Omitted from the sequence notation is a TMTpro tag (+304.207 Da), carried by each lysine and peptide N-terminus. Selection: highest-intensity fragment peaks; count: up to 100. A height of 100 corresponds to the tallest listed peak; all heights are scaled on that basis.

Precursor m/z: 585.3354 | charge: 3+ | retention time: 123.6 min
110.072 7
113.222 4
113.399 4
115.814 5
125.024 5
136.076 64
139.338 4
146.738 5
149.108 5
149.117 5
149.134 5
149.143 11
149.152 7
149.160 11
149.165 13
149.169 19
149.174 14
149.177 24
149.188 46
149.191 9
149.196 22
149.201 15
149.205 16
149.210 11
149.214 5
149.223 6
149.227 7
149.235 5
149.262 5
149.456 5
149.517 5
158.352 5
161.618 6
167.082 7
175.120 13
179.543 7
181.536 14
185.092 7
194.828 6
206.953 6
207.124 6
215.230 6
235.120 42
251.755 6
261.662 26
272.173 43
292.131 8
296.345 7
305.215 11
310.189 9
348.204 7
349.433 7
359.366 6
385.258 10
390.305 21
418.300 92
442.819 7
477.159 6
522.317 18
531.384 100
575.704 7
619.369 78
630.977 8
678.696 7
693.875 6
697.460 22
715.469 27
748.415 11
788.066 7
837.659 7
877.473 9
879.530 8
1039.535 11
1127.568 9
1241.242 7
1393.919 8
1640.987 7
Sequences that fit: {"ILPSYQEPHLPR": "99%"}
Monoisotopic mass: 1752.9847 Da
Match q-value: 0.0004
Species: Mus musculus
Order not shown by the fragments: P3-S4, Y5-Q6
Peaks accounted for: y1 at 175.120, y2 at 272.173, y3 at 385.258, y4 at 522.317, y4++ at 261.662, y5 at 619.369, y5++ at 310.189, y6 at 748.415, y8 at 1039.535, b1 at 418.300, b2 at 531.384, b4 at 715.469, b4-H2O at 697.460, a1 at 390.305, int(PS-H2O) at 167.082, int(PS) at 185.092, int(PH-CO) at 207.124, int(PH) at 235.120, int(YQ) at 292.131, int(PHL) at 348.204, imm(H) at 110.072, imm(Y) at 136.076, cleaved tag at 305.215

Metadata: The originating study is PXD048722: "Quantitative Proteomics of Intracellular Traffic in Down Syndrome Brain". The sample was obtained from Mus musculus. Experimental condition: strain: Ts65Dn x B6C3F1 offspring; material: cerebral cortex synaptic fraction; extract: Triton-insoluble synaptic fraction. Cleaved with trypsin. Instrument used: Orbitrap Fusion.